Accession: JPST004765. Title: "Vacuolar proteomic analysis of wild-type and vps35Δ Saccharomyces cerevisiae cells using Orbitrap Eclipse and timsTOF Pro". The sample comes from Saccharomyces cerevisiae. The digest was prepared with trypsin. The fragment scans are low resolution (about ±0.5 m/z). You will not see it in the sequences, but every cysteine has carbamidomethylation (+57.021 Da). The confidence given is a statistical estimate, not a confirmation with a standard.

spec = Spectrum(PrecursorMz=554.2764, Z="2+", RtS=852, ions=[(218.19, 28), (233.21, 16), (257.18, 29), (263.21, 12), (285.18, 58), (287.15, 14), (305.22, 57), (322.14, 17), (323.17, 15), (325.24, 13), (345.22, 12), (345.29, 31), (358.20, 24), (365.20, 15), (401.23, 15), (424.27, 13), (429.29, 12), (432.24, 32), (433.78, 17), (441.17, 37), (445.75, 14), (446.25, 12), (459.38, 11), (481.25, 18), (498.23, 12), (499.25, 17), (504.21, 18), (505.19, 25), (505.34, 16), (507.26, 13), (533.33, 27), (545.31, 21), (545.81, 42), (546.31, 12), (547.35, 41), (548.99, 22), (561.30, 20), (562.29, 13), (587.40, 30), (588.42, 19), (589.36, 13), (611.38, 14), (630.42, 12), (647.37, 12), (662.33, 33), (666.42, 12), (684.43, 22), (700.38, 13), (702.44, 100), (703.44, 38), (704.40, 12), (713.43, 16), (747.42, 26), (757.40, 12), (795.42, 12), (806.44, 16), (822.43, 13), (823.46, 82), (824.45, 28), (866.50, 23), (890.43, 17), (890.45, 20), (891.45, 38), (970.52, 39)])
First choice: HFFETLDAK (0.99)
Modified residues: none | Elemental formula: C52H74N12O15 | Protein match: Probable mannosyltransferase YUR1 (YUR1, P26725) | Location: 327-335 | Taxon: Saccharomyces cerevisiae | Stretches of unproven order: L6-D7, A8-K9
Peak labels:
mz,ion
218.19,y2
257.18,a2
285.18,b2
429.29,y4-NH3
432.24,b3
446.25,y4
545.31,precursor-H2O++
547.35,y5
561.30,b4
662.33,b5
757.40,b6-H2O
806.44,y7-NH3
823.46,y7
824.45,y7 iso1
890.45,b7
970.52,y8